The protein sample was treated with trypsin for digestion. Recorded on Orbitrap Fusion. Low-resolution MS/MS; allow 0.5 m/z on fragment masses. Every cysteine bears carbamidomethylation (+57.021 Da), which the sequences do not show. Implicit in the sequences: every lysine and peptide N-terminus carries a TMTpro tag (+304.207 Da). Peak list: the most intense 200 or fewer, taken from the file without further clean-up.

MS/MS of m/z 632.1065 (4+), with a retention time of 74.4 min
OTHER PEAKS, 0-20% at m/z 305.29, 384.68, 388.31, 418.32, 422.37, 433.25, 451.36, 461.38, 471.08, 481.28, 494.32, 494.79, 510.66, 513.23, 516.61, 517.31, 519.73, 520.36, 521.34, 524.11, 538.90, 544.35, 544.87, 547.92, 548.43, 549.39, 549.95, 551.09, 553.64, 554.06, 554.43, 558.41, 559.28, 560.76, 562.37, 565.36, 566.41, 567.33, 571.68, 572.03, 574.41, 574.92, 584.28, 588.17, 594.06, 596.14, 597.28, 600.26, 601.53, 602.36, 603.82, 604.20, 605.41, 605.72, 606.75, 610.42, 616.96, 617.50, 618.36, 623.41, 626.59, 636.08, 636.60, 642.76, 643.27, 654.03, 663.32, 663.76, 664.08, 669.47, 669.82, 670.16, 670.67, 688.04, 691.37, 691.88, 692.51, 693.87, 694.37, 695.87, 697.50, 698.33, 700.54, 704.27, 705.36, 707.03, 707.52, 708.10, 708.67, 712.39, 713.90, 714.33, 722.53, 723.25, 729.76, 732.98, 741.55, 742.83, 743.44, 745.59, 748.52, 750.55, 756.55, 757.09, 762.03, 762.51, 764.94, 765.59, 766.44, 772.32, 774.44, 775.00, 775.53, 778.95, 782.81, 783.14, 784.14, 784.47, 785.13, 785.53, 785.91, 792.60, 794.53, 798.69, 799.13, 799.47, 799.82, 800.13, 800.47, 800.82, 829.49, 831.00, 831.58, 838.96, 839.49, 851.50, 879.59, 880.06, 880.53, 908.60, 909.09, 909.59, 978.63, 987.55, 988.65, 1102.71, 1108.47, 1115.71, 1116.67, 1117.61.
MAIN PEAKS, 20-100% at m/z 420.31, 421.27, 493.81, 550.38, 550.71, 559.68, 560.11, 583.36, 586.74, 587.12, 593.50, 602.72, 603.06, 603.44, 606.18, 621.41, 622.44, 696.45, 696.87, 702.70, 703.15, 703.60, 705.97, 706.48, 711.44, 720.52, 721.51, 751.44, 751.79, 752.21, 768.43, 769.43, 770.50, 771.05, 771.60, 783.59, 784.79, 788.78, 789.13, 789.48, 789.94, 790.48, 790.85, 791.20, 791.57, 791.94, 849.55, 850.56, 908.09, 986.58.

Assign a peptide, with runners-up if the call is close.
  DYQGPLKEHEVTVFVR 0.99

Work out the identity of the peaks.
420.31: b1+, 421.27: y3+, 422.37: y3+ M+1, 493.81: y8++, 520.36: y4+, 521.34: y4+ M+1, 583.36: b2+, 584.28: b2+ M+1, 603.06: b10+++, 621.41: y5+, 622.44: y5+ M+1, 694.37: b3-NH3+, 702.70: b13+++ or y15+++, 705.97: b7++, 711.44: b3+, 712.39: b3+ M+1, 720.52: y6+, 721.51: y6+ M+1, 768.43: b4+, 769.43: b4+ M+1, 770.50: b8++, 774.44: y10++, 849.55: y7+, 850.56: y7+ M+1, 879.59: y12++, 908.09: y13++, 978.63: b6+, 986.58: y8+, 987.55: y8+ M+1, 1115.71: y9+, 1116.67: y9+ M+1